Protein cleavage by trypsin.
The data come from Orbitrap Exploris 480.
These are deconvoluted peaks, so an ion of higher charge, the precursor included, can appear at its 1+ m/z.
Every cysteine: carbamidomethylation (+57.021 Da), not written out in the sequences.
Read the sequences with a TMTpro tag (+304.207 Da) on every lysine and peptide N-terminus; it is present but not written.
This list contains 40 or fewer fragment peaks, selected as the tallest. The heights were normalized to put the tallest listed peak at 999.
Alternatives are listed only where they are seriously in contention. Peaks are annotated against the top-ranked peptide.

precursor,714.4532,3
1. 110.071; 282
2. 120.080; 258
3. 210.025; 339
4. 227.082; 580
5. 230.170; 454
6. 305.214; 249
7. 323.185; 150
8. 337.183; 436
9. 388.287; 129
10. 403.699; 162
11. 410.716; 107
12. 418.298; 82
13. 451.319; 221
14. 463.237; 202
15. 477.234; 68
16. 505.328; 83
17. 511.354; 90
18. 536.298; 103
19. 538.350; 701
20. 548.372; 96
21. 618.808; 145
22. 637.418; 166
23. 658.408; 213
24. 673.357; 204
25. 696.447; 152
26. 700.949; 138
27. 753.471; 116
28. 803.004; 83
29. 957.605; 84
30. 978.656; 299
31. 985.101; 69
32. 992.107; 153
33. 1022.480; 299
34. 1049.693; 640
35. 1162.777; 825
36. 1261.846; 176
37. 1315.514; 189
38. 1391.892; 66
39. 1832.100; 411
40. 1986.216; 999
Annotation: {"y1": 451.319, "y2": 538.350, "y3": 637.418, "b3": 978.656, "b4": 1049.693, "b5": 1162.777, "cleaved tag": 305.214}
Peptide: KLQALIDNVSK
Confidence in the match: 95%
Could also be: LKQALIDNVSK (5%)
The peaks leave doubt about the order of one residue pair.
Theoretical neutral mass: 2140.3401 Da; Error: -1.1 ppm; Bonds covered: 6 of 10; Residues the ladder does not order: K1-Q3, I6-N8